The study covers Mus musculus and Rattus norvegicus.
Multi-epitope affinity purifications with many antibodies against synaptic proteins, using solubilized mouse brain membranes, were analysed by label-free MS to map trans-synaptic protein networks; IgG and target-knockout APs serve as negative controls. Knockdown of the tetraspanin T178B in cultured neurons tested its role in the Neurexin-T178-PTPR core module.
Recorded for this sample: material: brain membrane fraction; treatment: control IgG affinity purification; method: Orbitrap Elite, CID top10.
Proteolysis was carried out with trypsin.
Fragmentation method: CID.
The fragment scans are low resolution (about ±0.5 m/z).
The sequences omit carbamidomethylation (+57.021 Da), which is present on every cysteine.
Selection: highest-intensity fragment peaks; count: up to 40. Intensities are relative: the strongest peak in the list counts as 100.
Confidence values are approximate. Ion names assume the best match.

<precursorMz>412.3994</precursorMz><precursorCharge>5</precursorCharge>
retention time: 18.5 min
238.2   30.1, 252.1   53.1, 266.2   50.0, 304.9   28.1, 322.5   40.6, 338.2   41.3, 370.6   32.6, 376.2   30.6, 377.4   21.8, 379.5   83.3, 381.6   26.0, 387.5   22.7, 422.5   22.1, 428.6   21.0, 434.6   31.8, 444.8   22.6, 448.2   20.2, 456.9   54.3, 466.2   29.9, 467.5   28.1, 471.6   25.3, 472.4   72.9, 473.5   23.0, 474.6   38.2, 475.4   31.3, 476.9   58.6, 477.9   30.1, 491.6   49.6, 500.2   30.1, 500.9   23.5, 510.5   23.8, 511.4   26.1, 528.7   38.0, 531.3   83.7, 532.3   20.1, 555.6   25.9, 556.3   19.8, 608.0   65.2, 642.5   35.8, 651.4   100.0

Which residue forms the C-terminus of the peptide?
Arginine, symbol R.

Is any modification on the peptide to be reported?
Modifications to report: none.

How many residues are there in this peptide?
A total of 17 residues.

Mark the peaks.
a2+ 238.2
b2+ or b4++ 266.2
y2+ 338.2
b6++ 379.5
b8++ 466.2
b12+++ 471.6
y8++ 500.2
b4+ 531.3
b4+ iso1 532.3
y10++ 608.0
b11++ 642.5
y11++ 651.4

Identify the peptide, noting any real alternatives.
HQQHLLSSQSHQGDHYR
Probability: 0.99